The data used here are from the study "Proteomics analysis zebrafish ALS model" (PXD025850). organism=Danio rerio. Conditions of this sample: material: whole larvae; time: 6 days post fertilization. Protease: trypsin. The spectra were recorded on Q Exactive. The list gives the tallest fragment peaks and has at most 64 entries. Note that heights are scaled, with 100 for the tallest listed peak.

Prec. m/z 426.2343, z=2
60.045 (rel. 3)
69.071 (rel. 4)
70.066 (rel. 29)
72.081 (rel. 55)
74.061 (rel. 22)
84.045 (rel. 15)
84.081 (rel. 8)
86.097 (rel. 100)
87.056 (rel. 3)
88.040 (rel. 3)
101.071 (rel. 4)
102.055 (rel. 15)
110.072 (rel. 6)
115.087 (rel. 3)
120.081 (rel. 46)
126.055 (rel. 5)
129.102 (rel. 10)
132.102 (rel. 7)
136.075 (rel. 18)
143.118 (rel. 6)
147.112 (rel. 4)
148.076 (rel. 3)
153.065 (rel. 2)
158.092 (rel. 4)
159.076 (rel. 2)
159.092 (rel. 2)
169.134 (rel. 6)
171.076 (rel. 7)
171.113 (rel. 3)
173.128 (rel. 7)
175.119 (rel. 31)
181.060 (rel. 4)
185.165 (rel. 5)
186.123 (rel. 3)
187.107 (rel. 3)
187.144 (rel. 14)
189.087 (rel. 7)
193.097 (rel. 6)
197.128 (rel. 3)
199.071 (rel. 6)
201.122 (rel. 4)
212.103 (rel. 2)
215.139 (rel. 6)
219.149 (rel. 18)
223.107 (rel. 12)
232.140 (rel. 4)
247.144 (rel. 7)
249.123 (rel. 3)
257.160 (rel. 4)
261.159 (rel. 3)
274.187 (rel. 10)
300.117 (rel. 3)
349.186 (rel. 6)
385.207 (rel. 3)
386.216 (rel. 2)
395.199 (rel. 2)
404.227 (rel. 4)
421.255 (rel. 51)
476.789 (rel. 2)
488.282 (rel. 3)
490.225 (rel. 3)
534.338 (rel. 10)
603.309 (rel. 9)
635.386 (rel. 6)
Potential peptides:
1) ESTIFVR | near certain, 99%
Elemental formula: C38H62N10O12
Calculated mass: 850.4549 Da
Bond coverage: 5 of 6
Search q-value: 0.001
Protein's organism: Danio rerio
Order not shown by the fragments: E1-S2
Fragment matches: 175.119 -> y1; 274.187 -> y2; 421.255 -> y3; 534.338 -> y4; 635.386 -> y5; 158.092 -> y1-NH3; 257.160 -> y2-NH3; 404.227 -> y3-NH3; 199.071 -> b2-H2O; 300.117 -> b3-H2O; 102.055 -> a1; 189.087 -> a2; 187.144 -> int(TI-CO); 197.128 -> int(TI-H2O); 215.139 -> int(TI); 219.149 -> int(FV-CO); 247.144 -> int(FV); 261.159 -> int(IF); 60.045 -> imm S; 72.081 -> imm V; 74.061 -> imm T; 84.045 -> imm E-H2O; 86.097 -> imm L/I; 120.081 -> imm F